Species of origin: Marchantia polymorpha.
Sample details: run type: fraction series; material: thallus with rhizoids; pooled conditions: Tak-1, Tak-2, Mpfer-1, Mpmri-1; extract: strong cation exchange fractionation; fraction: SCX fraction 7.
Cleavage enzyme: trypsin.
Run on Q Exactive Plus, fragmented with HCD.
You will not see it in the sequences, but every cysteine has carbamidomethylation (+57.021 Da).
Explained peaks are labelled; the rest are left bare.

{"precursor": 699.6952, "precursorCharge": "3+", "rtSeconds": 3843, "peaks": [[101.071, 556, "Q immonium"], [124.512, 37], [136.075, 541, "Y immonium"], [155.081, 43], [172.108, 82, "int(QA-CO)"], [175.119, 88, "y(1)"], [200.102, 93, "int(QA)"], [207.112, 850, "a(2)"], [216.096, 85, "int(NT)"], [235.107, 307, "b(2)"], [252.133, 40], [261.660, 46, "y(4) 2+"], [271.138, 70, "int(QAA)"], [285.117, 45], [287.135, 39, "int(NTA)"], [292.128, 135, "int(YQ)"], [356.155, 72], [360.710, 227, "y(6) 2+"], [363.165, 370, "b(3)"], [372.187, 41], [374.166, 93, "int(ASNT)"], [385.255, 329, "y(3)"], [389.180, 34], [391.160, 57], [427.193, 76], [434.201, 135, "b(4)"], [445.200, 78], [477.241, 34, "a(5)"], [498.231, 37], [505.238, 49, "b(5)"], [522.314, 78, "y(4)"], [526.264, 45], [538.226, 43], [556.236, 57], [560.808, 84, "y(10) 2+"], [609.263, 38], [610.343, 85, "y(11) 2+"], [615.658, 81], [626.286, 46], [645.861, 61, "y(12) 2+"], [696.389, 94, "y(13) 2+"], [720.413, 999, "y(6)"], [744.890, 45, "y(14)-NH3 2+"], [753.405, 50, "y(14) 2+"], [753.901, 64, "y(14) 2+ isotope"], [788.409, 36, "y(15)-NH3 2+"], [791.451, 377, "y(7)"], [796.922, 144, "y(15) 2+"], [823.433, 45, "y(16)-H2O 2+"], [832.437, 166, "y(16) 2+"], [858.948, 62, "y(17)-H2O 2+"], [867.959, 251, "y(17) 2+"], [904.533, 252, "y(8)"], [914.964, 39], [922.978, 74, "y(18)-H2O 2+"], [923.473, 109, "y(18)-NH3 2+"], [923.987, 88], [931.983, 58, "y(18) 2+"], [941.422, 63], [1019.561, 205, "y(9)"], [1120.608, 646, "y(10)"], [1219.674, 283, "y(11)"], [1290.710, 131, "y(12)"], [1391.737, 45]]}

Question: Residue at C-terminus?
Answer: R (arginine).

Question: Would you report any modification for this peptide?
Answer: Nope.

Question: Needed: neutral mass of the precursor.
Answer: From (m/z − 1.00728) × 3 we get 2096.064 Da.

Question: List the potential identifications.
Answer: AYQAASNTAVTDLAPTHPIR
Confidence in the match: almost certain, 99%
Other contenders: none

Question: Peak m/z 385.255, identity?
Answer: The peak at m/z 385.255 comes from y(3), that is, the last 3 residues (PIR), charge 1+.

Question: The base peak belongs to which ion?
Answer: The ion observed at m/z 720.413 is y(6). It represents the last 6 residues (PTHPIR), charge 1+.